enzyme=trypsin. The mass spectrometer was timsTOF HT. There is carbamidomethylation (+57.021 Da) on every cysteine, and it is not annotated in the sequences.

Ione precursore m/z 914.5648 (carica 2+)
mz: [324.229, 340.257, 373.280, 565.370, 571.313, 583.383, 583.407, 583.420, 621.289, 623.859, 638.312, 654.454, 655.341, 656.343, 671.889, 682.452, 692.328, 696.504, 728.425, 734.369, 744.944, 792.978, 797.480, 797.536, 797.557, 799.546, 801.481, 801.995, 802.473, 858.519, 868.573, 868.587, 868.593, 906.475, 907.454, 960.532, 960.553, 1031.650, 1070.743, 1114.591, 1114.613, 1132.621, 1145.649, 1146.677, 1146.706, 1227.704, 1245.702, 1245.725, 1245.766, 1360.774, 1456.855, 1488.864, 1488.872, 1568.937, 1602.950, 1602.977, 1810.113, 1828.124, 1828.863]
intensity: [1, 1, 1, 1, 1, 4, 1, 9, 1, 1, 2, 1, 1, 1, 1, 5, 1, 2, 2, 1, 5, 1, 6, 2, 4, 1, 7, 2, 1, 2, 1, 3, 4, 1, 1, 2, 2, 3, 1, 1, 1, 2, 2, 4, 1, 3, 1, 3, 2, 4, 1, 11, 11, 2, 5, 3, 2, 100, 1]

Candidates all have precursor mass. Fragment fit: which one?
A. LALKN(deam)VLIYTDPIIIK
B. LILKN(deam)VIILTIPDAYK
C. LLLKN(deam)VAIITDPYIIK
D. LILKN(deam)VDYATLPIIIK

Candidate D. For the b and y ions, the match counts are 6 for A, 9 for B, 12 for C and 22 for D.

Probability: 0.99
Assignments:
373.280: y3 +IIK
583.420: y5 +PI
696.504: y6 +L
797.557: y7 +T
868.587: y8 +A
1031.650: y9 +Y
1146.677: y10 +D
1245.725: y11 +V
1360.774: y12 +N(deam)
1488.864: y13 +K
744.944: y13^2+
801.481: y14^2+ +L
340.257: b3 +LIL
583.383: b5 +KN(deam)
682.452: b6 +V
797.480: b7 +D
960.532: b8 +Y
1132.621: b10 +AT
1245.702: b11 +L
671.889: b12^2+ +P
728.425: b13^2+ +I
1568.937: b14 +I
792.978: y14-NH3^2+
565.370: b5-H2O
1114.613: b10-H2O
1227.704: b11-H2O
654.454: a6
1828.124: parent
324.229: int. LPI